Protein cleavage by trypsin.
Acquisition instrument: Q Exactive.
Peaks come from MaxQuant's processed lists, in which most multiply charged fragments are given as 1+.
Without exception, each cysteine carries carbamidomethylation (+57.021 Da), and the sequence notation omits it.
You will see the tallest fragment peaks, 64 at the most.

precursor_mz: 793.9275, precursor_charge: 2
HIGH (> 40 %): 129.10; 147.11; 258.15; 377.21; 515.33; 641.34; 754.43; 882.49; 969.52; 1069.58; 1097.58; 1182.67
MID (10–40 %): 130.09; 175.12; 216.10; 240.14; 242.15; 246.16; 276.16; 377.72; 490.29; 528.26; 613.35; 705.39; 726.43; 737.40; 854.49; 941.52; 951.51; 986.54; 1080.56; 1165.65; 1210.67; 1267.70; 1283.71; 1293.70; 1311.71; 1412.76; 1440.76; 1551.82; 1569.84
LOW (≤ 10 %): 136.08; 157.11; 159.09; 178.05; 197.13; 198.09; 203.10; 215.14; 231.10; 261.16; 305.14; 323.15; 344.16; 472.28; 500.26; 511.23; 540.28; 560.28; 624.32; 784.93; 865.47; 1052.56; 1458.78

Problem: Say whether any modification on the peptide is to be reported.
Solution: Negative.

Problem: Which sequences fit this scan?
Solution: RNQELLQSQLTEK [very high]

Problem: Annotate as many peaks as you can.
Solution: 147.11 is y1, 276.16 is y2, 377.21 is y3, 490.29 is y4, 705.39 is y6, 528.26 is b4, 641.34 is b5, 754.43 is b6, 377.72 is b6++, 882.49 is b7, 969.52 is b8, 1097.58 is b9, 1210.67 is b10, 1311.71 is b11, 1440.76 is b12, 129.10 is y1-H2O, 130.09 is y1-NH3, 258.15 is y2-H2O, 472.28 is y4-H2O, 511.23 is b4-NH3, 624.32 is b5-NH3, 737.40 is b6-NH3, 865.47 is b7-NH3, 951.51 is b8-H2O, 1080.56 is b9-NH3, 540.28 is b9-H2O++, 1293.70 is b11-H2O, 500.26 is a4, 613.35 is a5, 726.43 is a6, 854.49 is a7, 941.52 is a8, 1069.58 is a9, 1182.67 is a10, 1283.71 is a11, 1412.76 is a12, 784.93 is precursor-H2O++, 197.13 is internal LT-H2O, 198.09 is internal QS-H2O, 203.10 is internal TE-CO, 215.14 is internal LT, 216.10 is internal QS, 231.10 is internal TE, 242.15 is internal LQ, 344.16 is internal QSQ

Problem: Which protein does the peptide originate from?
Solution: General vesicular transport factor p115 (USO1, O60763), residues 744 to 756.